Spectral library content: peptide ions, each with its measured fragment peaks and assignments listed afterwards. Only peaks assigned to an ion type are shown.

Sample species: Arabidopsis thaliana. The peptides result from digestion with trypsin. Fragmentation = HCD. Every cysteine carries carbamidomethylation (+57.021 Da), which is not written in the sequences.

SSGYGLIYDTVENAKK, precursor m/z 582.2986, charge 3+
1180.625 [78] <y10>
1067.534 [213] <y9>
904.468 [159] <y8>
886.466 [33] <y8-H2O>
789.448 [115] <y7>
688.401 [177] <y6>
589.330 [403] <y5>
571.318 [33] <y5-H2O>
460.288 [89] <y4>
391.198 [104] <int. GYGL>
334.177 [104] <int. YGL>
284.196 [35] <int. GLI>
279.096 [37] <int. YD>
278.114 [421] <int. GYG>
275.208 [37] <y2>
232.092 [35] <b3>
221.092 [235] <int. GY>
214.082 [184] <b3-H2O>
201.123 [38] <int. TV>
193.097 [298] <int. GY-CO>
175.071 [241] <b2>
171.113 [46] <int. GL>
157.061 [227] <b2-H2O>
147.113 [80] <y1>
147.077 [452] <a2>
143.118 [110] <int. GL-CO>
136.076 [999] <Imm-Y>
130.087 [102] <y1-NH3>
129.103 [306] <y1-H2O>
Certainty: 99%

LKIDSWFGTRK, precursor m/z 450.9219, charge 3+
996.489 [59] <y8>
881.454 [76] <y7>
794.422 [65] <y6>
608.350 [423] <y5>
591.329 [51] <y5-NH3>
555.293 [19] <y9(2+)>
461.282 [536] <y4>
444.257 [57] <y4-NH3>
443.273 [37] <y4-H2O>
441.234 [41] <y7(2+)>
404.263 [39] <y3>
397.719 [21] <y6(2+)>
389.146 [17] <int. DSW>
371.135 [42] <int. DSW-H2O>
316.151 [47] <int. IDS>
315.176 [50] <int. GTR>
304.679 [58] <y5(2+)>
298.141 [39] <int. IDS-H2O>
286.188 [39] <y2-NH3>
274.118 [70] <int. SW>
246.123 [95] <int. SW-CO>
242.186 [53] <b2>
229.117 [103] <int. ID>
225.160 [21] <b2-NH3>
224.175 [17] <b2-H2O>
203.066 [42] <int. DS>
201.123 [58] <int. ID-CO>
185.055 [55] <int. DS-H2O>
159.091 [428] <Imm-W>
147.113 [59] <y1>
130.086 [38] <y1-NH3>
129.102 [999] <y1-H2O>
120.081 [517] <Imm-F>
Certainty: 99%

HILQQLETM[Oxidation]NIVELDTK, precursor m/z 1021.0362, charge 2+
862.476 [89] <b7>
831.416 [68] <b14-NH3(2+)>
733.429 [69] <b6>
704.377 [79] <y6>
605.311 [71] <y5>
476.273 [70] <y4>
364.234 [52] <b3>
363.188 [92] <y3>
346.223 [724] <b3-H2O>
251.149 [638] <b2>
248.160 [369] <y2>
242.150 [65] <int. LQ>
231.097 [58] <int. ET>
230.149 [66] <y2-H2O>
229.118 [92] <int. VE>
223.155 [999] <a2>
213.086 [57] <int. ET-H2O>
147.113 [100] <y1>
130.086 [72] <y1-NH3>
129.103 [216] <y1-H2O>
110.072 [587] <Imm-H>
Certainty: 99%